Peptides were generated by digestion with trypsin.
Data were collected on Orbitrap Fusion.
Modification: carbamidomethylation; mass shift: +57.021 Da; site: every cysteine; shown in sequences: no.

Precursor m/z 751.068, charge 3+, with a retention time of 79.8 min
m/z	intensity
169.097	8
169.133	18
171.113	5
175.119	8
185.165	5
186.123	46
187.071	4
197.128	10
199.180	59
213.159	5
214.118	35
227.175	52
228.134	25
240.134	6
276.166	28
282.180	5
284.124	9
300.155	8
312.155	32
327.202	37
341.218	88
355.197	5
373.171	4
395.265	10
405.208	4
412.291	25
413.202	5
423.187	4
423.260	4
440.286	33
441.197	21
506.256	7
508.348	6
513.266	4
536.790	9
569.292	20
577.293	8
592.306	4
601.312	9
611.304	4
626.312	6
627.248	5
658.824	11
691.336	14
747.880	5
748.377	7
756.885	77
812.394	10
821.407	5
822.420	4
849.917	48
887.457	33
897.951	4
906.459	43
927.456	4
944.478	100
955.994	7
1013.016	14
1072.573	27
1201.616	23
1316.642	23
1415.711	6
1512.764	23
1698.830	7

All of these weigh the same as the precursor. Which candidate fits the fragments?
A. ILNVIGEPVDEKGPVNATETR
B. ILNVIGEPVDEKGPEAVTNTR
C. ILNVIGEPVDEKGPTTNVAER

A, i.e. ILNVIGEPVDEKGPVNATETR.

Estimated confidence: 0.99
Labelled peaks:
internal-PV-CO 169.133
internal-IG 171.113
y1 175.119
internal-VI-CO 185.165
internal-KG 186.123
internal-GE 187.071
internal-PV 197.128
a2 199.180
internal-VI 213.159
internal-NV 214.118
b2 227.175
internal-LN 228.134
y2 276.166
internal-GEP 284.124
internal-IGE 300.155
internal-PVD 312.155
internal-LNV 327.202
b3 341.218
internal-DEK 373.171
y3 405.208
a4 412.291
b4-NH3 423.260
b4 440.286
internal-EPVD 441.197
y4 506.256
y10 2+ 536.790
internal-PVDEK 569.292
y5 577.293
y11-H2O 2+ 592.306
y11 2+ 601.312
internal-PVDEKG 626.312
y12 2+ 658.824
y6 691.336
y14-H2O 2+ 747.880
y14-NH3 2+ 748.377
y14 2+ 756.885
y15-H2O 2+ 812.394
y15 2+ 821.407
y16 2+ 849.917
y8 887.457
y17-NH3 2+ 897.951
y17 2+ 906.459
y9-NH3 927.456
y9 944.478
y18 2+ 955.994
y19 2+ 1013.016
y10 1072.573
y11 1201.616
y12 1316.642
y13 1415.711
y14 1512.764
y16 1698.830